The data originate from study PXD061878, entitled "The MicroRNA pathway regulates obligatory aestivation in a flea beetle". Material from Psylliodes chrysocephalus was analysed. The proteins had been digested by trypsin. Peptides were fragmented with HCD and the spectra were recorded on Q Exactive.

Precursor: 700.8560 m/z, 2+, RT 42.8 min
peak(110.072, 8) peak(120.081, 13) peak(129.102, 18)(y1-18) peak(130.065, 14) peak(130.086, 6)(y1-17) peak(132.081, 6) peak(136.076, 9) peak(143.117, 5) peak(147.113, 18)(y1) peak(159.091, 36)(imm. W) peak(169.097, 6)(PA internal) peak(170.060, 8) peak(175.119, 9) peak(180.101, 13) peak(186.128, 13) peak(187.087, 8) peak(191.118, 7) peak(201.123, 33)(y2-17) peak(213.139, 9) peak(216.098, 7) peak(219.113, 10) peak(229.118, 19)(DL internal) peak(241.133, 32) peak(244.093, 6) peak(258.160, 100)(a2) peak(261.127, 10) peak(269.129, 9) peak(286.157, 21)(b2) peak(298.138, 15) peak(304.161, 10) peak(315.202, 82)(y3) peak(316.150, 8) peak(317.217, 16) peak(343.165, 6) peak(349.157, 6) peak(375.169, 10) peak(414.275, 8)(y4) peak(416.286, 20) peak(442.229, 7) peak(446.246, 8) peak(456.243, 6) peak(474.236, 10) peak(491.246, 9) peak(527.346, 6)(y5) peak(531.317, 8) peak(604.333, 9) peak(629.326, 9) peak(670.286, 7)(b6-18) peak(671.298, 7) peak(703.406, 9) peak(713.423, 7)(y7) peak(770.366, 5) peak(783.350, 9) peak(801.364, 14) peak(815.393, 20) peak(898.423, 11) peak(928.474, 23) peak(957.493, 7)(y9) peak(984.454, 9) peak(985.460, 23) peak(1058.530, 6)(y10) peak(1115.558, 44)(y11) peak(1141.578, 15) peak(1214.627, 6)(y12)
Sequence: WVGTDEADLVPAK - very strong, 99%
Modified residues: none
Elemental formula: C63H97N15O21
Backbone bonds with an ion: 9 of 12
Protein: Chromo domain-containing protein (PSYICH_LOCUS14900, A0A9P0D3A6)
Position in protein: 123-135
Residues the ladder does not order: D5-E6, A7-D8, P11-A12